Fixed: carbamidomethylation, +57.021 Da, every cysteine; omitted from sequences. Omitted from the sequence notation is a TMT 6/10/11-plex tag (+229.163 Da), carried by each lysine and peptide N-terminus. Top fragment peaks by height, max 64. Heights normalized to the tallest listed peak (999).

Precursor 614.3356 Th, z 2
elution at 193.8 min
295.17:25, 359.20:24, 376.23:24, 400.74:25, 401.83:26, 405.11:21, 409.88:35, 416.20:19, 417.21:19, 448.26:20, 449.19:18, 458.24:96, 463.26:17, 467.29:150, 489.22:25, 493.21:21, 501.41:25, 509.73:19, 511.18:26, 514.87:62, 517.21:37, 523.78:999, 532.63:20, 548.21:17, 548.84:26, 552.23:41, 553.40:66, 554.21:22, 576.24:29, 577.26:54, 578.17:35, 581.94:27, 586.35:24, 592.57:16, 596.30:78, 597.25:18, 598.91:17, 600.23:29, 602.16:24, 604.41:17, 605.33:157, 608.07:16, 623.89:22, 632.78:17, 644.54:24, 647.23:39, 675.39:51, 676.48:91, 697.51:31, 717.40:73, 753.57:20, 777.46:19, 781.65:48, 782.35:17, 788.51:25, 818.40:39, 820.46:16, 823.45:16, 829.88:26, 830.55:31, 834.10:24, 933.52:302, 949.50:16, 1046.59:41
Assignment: SVTSLTDLY
Posterior probability: 0.99
Mods: only the fixed ones; Elemental formula: C52[13C]4H91N10[15N]O19; Calculated monoisotopic mass: 1226.6597 Da; Intensity explained: 22%; From protein: Beta-mannosidase (Manba, Q4FZV0); Location: 873-881; Protein's organism: Rattus norvegicus; Measured neutral mass: 1226.657 Da; Peptide ends: one end was not made by the enzyme; Residues whose order the peaks leave open: S1-T3, S4-L5
Ions assigned:
mz,ion
295.17,y(2) +LY
511.18,y(4) +TD
517.21,b(3) +SVT
717.40,b(5) +SL
818.40,b(6) +T
933.52,b(7) +D
1046.59,b(8) +L
493.21,y(4)-H2O
586.35,b(4)-H2O
489.22,a(3)
605.33,precursor-H2O^2

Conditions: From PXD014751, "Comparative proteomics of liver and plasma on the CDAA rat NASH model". The sample derives from Rattus norvegicus. Sample conditions: strain: Han Wistar (RjHan:WI); time: 12 weeks on diet; diet: CDAA and CSAA animals mixed in one TMT plex. Protein cleavage by trypsin. Tandem mass spectra were obtained on Orbitrap Fusion Lumos by means of CID fragmentation. Fragment m/z values are accurate only to about 0.5.